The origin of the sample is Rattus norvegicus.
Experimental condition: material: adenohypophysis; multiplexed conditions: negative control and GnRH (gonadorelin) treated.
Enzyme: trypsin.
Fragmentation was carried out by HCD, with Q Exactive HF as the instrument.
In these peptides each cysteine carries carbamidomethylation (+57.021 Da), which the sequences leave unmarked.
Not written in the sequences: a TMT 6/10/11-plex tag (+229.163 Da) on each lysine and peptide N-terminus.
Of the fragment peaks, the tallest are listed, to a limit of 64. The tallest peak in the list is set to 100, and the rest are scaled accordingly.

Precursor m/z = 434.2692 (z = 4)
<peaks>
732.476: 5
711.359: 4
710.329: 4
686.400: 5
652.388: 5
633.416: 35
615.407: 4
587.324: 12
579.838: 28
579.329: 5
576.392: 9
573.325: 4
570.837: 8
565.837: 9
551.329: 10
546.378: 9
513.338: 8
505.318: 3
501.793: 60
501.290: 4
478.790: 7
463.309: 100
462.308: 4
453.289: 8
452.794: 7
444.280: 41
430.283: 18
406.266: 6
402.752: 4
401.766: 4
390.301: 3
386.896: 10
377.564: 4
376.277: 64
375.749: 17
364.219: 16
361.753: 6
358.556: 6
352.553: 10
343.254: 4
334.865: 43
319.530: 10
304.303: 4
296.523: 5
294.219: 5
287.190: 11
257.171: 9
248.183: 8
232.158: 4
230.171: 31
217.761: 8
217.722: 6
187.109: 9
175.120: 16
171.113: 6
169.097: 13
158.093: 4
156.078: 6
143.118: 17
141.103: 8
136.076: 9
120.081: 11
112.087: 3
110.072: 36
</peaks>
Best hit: KYHN[Deamidated]VGLSK
Estimated confidence: confident
PTMs: deamidation on N4
Calculated mass: 1733.0444 Da
Intensity explained: 64%
Bonds covered: 8 of 8
Peaks accounted for: 110.072 is immonium H | 136.076 is immonium Y | 143.118 is internal GL-28 | 171.113 is internal GL | 230.171 is whole tag | 232.158 is y2^2+ | 294.219 is b1^2+ | 296.523 is b3^3+ | 334.865 is b4^3+ | 375.749 is b2^2+ | 376.277 is y1 | 386.896 is b6^3+ | 444.280 is b3^2+ | 463.309 is y2 | 501.793 is b4^2+ | 551.329 is b5^2+ | 570.837 is b6-18^2+ | 576.392 is y3 | 579.838 is b6^2+ | 615.407 is y4-18 | 633.416 is y4 | 732.476 is y5